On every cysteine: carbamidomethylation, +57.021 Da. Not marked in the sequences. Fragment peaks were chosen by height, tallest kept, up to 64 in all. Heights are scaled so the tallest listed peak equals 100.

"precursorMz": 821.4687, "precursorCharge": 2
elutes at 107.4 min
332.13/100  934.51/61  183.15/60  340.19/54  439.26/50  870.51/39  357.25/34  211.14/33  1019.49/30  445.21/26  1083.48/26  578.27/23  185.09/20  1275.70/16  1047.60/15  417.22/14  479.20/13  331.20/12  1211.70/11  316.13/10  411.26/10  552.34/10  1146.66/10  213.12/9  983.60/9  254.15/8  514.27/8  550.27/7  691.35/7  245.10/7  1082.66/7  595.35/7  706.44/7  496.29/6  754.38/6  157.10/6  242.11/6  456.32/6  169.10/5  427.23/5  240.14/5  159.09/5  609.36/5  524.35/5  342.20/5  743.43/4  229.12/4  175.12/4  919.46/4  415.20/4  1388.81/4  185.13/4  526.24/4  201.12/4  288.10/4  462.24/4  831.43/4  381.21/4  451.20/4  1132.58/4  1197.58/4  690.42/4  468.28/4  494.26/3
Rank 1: GVPIEVIPM(ox)AYVPIK - 0.99
PTMs: oxidation on M9
Elemental formula: C78H128N16O20S
Calculated mass: 1640.9212 Da
Share of listed intensity explained: 46%
Bonds covered: 9 of 14
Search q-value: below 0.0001
Protein match: ribose-5-phosphate isomerase (110384695, A0A8R2AI06)
Protein positions: 137-151
Species: Bombyx mori
Observed mass: 1640.923 Da
Order taken from the database: G1-V2, P8-M9, A10-Y11, P13-K15
Fragment assignments: b2 = 157.10, b3 = 254.15, internal-PM(ox)A = 316.13, internal-PIE = 340.19, internal-IEV = 342.20, y3 = 357.25, internal-VPIE = 439.26, y4 = 456.32, internal-PM(ox)AY = 479.20, b5 = 496.29, internal-PIEVI = 552.34, internal-PM(ox)AYV = 578.27, b6 = 595.35, y6 = 690.42, y13 2+ = 743.43, y8-CH4SO = 870.51, y8 = 934.51, y9-CH4SO = 983.60, y9 = 1047.60, y10-CH4SO = 1082.66, y10 = 1146.66, y11-CH4SO = 1211.70, y11 = 1275.70, y12 = 1388.81

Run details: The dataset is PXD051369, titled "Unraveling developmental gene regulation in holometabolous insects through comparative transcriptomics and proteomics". Origin (species): Bombyx mori. The peptides result from digestion with trypsin. The spectra come from Orbitrap Exploris 480, and fragmentation was by HCD.